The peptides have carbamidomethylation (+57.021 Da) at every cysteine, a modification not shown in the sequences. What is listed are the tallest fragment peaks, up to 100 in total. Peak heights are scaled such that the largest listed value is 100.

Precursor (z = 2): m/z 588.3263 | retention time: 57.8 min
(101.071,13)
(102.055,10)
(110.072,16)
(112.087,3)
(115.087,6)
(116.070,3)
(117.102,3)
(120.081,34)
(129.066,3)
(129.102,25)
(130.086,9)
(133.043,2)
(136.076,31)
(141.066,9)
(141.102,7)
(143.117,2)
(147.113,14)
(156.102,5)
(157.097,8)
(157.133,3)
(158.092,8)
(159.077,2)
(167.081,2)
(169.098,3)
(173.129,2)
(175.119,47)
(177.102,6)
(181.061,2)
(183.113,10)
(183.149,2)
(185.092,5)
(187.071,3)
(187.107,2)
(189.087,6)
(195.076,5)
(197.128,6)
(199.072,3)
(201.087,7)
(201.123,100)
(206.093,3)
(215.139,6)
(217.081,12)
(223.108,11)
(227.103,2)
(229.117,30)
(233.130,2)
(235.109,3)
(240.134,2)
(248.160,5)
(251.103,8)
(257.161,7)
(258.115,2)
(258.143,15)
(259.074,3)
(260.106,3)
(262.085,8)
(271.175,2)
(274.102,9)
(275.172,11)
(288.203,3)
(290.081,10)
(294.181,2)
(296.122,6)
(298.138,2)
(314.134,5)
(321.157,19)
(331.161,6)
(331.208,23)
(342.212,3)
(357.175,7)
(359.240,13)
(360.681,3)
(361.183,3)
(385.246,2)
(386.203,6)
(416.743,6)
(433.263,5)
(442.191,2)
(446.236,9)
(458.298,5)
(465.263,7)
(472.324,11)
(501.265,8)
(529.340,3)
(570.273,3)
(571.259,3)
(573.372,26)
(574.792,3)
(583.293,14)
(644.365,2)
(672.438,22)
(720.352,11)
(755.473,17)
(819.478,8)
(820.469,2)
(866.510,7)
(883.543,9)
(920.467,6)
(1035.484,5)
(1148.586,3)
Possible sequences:
1. DLQM[+15.9949]VTIAIR	99%
Calculated mass: 1174.6380 Da; Share of listed intensity explained: 36%; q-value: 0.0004; Source protein: Prohibitin (PHATRDRAFT_12799, B7G0J8); Measured neutral mass: 1174.638 Da; Residues whose order the peaks leave open: D1-L2
Fragment ions: 101.071 is immonium Q, 112.087 is immonium R-NH3, 158.092 is y1-NH3, 175.119 is y1, 201.123 is a2, 229.117 is b2, 271.175 is y2-NH3, 288.203 is y2, 342.212 is y3-NH3, 357.175 is b3, 359.240 is y3, 385.246 is internal VTIA, 465.263 is y8-H2O(2+), 472.324 is y4, 573.372 is y5, 672.438 is y6, 755.473 is y7-CH4SO, 819.478 is y7

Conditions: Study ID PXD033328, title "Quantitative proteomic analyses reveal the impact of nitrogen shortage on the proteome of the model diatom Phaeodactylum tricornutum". This one is from Phaeodactylum tricornutum. The study provides a reference proteome of the model diatom Phaeodactylum tricornutum under nitrogen shortage. Cells were grown for 7 days in triplicate flasks in nitrogen-rich (10N10P) or nitrate-free (00N10P) artificial seawater medium, and proteomes were compared by label-free quantitative proteomics. Conditions of this sample: strain: Pt1 CCMP2561; material: cells; time: 7 days. Enzyme: trypsin. Peptides were fragmented with HCD and the spectra were recorded on Q Exactive HF.